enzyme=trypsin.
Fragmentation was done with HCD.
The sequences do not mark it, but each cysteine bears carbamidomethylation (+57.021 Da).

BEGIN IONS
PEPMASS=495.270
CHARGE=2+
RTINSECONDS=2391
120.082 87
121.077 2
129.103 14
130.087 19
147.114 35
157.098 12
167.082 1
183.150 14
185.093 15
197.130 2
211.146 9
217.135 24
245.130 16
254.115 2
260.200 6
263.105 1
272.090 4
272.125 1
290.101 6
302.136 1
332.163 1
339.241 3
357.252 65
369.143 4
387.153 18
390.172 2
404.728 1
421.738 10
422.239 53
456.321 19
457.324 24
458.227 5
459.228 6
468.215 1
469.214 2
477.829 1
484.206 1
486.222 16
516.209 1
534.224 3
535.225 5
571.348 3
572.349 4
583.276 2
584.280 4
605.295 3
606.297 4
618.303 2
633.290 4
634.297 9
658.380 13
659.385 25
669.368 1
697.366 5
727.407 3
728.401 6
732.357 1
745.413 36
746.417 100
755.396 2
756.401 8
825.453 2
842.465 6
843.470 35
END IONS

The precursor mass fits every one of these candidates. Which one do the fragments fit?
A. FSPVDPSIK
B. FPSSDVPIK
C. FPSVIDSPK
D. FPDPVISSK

B, peptide FPSSDVPIK. Matched b and y ions stand at 6 for A, 13 for B, 7 for C and 7 for D.

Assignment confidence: confident
Interpreted peaks: 120.082 -> imm(F), 129.103 -> y1-H2O+, 130.087 -> y1-NH3+, 147.114 -> y1+, 157.098 -> PS-CO internal, 167.082 -> PS-H2O internal, 183.150 -> PI-CO internal, 185.093 -> PS internal, 197.130 -> VP internal, 211.146 -> PI internal, 217.135 -> a2+, 245.130 -> b2+, 254.115 -> PSS-H2O internal, 260.200 -> y2+, 272.090 -> SSD-H2O internal, 272.125 -> PSS internal, 290.101 -> SSD internal, 302.136 -> SDV internal, 332.163 -> b3+, 339.241 -> y3-H2O+, 357.252 -> y3+, 387.153 -> PSSD internal, 421.738 -> y8++, 456.321 -> y4+, 486.222 -> PSSDV internal, 516.209 -> b5-H2O+, 534.224 -> b5+, 571.348 -> y5+, 583.276 -> PSSDVP internal, 605.295 -> a6+, 633.290 -> b6+, 658.380 -> y6+, 727.407 -> y7-H2O+, 745.413 -> y7+, 842.465 -> y8+